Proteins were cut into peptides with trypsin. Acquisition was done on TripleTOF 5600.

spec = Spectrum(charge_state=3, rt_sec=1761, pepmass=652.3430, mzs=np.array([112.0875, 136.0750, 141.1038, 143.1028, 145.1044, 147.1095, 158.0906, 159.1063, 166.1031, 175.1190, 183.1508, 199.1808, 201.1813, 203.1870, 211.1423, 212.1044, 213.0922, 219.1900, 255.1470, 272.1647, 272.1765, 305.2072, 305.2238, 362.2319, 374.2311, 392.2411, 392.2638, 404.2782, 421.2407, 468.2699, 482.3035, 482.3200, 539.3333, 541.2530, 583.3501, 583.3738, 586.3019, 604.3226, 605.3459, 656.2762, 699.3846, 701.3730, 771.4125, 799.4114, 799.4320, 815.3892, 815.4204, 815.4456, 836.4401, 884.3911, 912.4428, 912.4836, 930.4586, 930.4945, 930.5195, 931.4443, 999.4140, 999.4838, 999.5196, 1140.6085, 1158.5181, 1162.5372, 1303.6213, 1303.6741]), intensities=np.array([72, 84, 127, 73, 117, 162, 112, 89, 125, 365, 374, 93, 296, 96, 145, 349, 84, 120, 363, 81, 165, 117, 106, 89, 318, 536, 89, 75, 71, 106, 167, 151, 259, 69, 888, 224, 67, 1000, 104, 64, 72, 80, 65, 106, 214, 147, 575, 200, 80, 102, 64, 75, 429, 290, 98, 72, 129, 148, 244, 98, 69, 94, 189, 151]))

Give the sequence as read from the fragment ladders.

Neutral precursor mass: 1954.007 Da, from m/z 652.3430 at charge 3+.

Take water plus a proton (19.018) as the start and read the y series from the C-terminus:
y1 175.1190: +156.1012 = R
y2 272.1765: +97.0575 = P
y4 482.3035: +210.1270 = possibly L/I + P
y5 583.3501: +101.0466 = T
y7 799.4320: +216.0819 = possibly D + T, or E + S
y8 930.4586: +131.0266 = M
y10 1140.6085: +210.1499 = possibly L/I + P
From: last y ion; to: whole peptide (MH+); difference: 814.41 = an unread stretch

Reading from the N-terminal end, the b series starts at a proton (1.007):
b1 392.2411: +391.2338 = S with the terminal +304.21
b3 604.3226: +212.0815 = possibly D + P
b4 701.3730: +97.0504 = P
b5 815.4204: +114.0474 = N
b6 912.4836: +97.0632 = P

From b 912.4836, y 930.4586 and the neutral mass: 113.08 = L/I

The steps fix (itraq8)-S<gap 212.0815>PNPLM<gap 216.0819>T<gap 210.1270>PR, where a mass stands for residues that they leave open. L is written for L/I.

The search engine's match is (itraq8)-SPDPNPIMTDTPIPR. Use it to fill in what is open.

212.0815 = PD (calculated 212.080)
216.0819 = TD (calculated 216.075)
210.1270 = PI (calculated 210.137)
Total: 1954.014 Da calculated, 1954.007 Da from the precursor.

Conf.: 99%
Matched peaks: R-NH3 immonium (112.09), y1-NH3 (158.09), y1 (175.12), int(PI-CO) (183.15), int(PI) (211.14), int(PN) (212.10), y2-NH3 (255.15), y2 (272.18), b1 (392.24), y4 (482.30), y5 (583.35), b3 (604.32), b4 (701.37), y7 (799.43), b5 (815.42), y8-H2O (912.44), b6 (912.48), y8 (930.46), y10 (1140.61)